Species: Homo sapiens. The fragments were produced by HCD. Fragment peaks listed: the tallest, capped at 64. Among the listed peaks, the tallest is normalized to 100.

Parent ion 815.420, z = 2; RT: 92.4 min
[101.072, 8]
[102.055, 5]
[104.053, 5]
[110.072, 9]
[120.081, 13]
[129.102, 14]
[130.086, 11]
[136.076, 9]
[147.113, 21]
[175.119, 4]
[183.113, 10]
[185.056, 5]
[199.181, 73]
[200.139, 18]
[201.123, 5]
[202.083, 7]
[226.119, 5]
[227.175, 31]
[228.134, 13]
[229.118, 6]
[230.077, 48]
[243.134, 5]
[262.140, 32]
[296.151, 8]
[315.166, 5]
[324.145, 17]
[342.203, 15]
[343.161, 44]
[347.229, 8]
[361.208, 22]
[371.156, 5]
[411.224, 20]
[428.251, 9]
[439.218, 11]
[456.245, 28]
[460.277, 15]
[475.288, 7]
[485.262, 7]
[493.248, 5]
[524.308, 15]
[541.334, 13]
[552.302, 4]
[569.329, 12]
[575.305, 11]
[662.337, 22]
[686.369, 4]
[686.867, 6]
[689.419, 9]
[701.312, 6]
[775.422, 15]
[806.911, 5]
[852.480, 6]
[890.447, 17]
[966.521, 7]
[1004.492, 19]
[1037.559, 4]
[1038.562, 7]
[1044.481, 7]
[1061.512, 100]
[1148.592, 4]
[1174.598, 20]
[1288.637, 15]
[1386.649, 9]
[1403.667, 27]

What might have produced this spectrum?
  LLDNLGNDLSN(deam)VVDK (prob. 0.99)

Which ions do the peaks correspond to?
129.102  y1-H2O
130.086  y1-NH3
147.113  y1
183.113  internal LS-H2O
199.181  a2
200.139  internal NL-CO
201.123  internal LS
202.083  internal DN-CO
227.175  b2
228.134  internal NL
229.118  internal LD
230.077  internal DN
262.140  y2
342.203  b3
343.161  internal LDN
361.208  y3
428.251  a4
439.218  b4-NH3
456.245  b4
460.277  y4
541.334  a5
552.302  b5-NH3
569.329  b5
575.305  y5
662.337  y6
775.422  y7
806.911  prec-NH3^2
890.447  y8
1004.492  y9
1044.481  y10-NH3
1061.512  y10
1174.598  y11
1288.637  y12
1386.649  y13-NH3
1403.667  y13

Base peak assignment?
The ion at m/z 1061.512 is y10, corresponding to the last 10 residues (GNDLSNVVDK), charge 1+.

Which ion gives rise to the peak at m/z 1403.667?
m/z 1403.667 = y13; the last 13 residues (DNLGNDLSNVVDK), charge 1+.

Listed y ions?
y1, y2, y3, y4, y5, y6, y7, y8, y9, y10, y11, y12 and y13.

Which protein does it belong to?
BPI fold-containing family A member 2 (BPIFA2, Q96DR5), residues 21 to 35.